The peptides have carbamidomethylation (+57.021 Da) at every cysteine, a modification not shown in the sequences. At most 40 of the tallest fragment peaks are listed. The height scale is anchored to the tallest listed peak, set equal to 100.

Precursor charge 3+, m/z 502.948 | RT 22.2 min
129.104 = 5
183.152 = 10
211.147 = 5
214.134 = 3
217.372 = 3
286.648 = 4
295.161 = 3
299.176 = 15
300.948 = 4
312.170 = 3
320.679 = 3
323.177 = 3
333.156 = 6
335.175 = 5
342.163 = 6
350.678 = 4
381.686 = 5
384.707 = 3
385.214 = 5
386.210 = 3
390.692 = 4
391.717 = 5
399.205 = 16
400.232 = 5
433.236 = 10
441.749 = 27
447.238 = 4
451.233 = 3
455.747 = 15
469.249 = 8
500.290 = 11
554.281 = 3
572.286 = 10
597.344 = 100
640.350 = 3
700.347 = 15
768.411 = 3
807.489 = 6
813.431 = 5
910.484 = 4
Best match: GRKDDQPLPPQQK
Probability correct: 0.99
Modifications: none | Calculated mass: 1505.7950 Da | Backbone bonds with an ion: 6 of 12 | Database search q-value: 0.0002 | Source protein: DUF1456 domain-containing protein (BTBSAS_50117, A0A1D2LB35) | Position in protein: 79-91 | Organism: Brochothrix thermosphacta | Precursor neutral mass: 1505.822 Da
What each peak is:
y4 500.290
y5 597.344
y5^2 299.176
y7 807.489
b2 214.134
b5 572.286
b5^2 286.648
b6 700.347
b6^2 350.678
b7^2 399.205
b8 910.484
b8^2 455.747
y1-18 129.104
y3-17 386.210
b5-18 554.281
b6-17^2 342.163
b7-17^2 390.692
b8-17^2 447.238
PL-28 internal 183.152
PL internal 211.147
PPQ internal 323.177
PPQQ internal 451.233

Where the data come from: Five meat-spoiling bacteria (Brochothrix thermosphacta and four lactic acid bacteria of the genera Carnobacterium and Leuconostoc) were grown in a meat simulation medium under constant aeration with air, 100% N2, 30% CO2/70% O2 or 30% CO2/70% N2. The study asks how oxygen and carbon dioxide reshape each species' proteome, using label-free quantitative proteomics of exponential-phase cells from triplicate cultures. The digest was prepared with trypsin. The spectra come from Q Exactive HF-X, and fragmentation was by HCD.